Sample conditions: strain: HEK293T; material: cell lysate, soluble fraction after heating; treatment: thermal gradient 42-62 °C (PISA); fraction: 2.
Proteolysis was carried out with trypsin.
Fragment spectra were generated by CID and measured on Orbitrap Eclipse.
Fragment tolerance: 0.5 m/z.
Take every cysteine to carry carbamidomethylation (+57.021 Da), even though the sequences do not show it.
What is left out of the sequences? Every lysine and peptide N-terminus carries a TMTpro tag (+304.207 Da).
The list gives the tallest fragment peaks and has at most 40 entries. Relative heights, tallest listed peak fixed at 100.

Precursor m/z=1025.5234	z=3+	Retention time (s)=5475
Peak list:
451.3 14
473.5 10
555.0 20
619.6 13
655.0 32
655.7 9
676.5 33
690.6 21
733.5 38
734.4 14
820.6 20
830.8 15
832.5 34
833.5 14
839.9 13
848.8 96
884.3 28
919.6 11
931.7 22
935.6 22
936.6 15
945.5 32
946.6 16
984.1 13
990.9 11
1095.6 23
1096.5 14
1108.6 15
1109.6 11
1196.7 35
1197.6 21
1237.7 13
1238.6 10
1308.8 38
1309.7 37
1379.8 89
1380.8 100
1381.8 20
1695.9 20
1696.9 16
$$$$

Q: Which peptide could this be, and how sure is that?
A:
1. DNQGILYEAAPTSTLTCDSGPQK	0.99

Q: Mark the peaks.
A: 848.8 [y13^2], 1379.8 [b10], 733.5 [y4], 1308.8 [b9], 1309.7 [y9], 1196.7 [y8], 832.5 [b5], 676.5 [y3], 655.0 [b9^2], 945.5 [b6], 884.3 [y14^2], 1095.6 [y7], 935.6 [y6], 690.6 [b10^2], 1197.6 [y8+i], 1695.9 [y13], 820.6 [y5], 555.0 [b7^2], 1696.9 [y13+i], 946.6 [b6+i], 1108.6 [b7], 936.6 [y6+i], 1096.5 [y7+i], 734.4 [y4+i], 833.5 [b5+i], 451.3 [y1], 1237.7 [b8], 984.1 [y16^2], 619.6 [b8^2], 1109.6 [b7+i], 919.6 [y15^2], 990.9 [b16^2], 473.5 [b6^2], 1238.6 [b8+i]

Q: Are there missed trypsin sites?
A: No, none.

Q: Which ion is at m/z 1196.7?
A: It is y8 at m/z 1196.7: the last 8 residues (TCDSGPQK), charge 1+.

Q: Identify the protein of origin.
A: Serine/threonine-protein kinase VRK3 (VRK3, Q8IV63), residues 175 to 197.